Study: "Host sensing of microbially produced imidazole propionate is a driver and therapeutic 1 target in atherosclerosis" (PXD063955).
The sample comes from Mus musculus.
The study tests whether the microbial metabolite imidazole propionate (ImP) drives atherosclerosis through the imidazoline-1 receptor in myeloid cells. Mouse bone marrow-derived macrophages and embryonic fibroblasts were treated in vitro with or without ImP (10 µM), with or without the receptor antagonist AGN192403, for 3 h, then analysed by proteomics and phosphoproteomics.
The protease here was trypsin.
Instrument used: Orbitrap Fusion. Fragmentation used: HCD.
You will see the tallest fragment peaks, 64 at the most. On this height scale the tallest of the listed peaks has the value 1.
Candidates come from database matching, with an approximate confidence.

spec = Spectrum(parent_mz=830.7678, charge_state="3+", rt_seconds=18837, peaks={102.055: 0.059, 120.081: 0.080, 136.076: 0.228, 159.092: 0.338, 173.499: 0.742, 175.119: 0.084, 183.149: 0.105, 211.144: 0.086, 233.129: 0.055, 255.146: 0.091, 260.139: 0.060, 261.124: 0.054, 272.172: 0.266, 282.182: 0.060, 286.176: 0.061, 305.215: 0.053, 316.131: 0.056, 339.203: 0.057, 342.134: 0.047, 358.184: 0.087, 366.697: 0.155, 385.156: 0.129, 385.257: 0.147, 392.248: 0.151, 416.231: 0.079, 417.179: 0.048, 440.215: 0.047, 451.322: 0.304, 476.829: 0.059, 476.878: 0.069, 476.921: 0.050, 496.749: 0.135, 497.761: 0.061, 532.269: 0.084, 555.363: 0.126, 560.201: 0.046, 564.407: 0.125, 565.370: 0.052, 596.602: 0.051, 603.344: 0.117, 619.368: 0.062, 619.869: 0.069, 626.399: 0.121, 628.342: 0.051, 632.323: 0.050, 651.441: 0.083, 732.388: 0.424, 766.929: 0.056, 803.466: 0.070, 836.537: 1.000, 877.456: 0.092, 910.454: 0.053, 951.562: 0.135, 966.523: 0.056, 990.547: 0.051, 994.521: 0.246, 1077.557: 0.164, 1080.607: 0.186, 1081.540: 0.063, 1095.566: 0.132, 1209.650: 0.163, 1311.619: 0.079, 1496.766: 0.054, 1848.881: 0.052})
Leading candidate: (tmtpro)-SPNEVYTWEEDPLAGIIPR, probability 0.99
Precursor mass error: +2.1 ppm | Intensity explained: 60% | Bond coverage: 14 of 18 | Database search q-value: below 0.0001 | From protein: Kinesin-like protein KIF11 (Kif11, Q6P9P6) | Position in protein: 119-137 | Taxon: Mus musculus | Precursor neutral mass: 2489.282 Da
Annotation: 102.055 [E immonium], 136.076 [Y immonium], 159.092 [W immonium], 175.119 [y1], 183.149 [PL-CO internal], 211.144 [PL internal], 255.146 [y2-NH3], 272.172 [y2], 282.182 [PLA internal], 305.215 [intact tag], 316.131 [WE internal], 339.203 [PLAG internal], 385.257 [y3], 392.248 [b1], 417.179 [TWE internal], 440.215 [PNEV internal], 555.363 [y5], 560.201 [WEED internal], 565.370 [PLAGII internal], 603.344 [b3], 626.399 [y6], 732.388 [b4], 836.537 [y8], 951.562 [y9], 966.523 [a6], 994.521 [b6], 1077.557 [b7-H2O], 1080.607 [y10], 1095.566 [b7], 1209.650 [y11], 1496.766 [y13]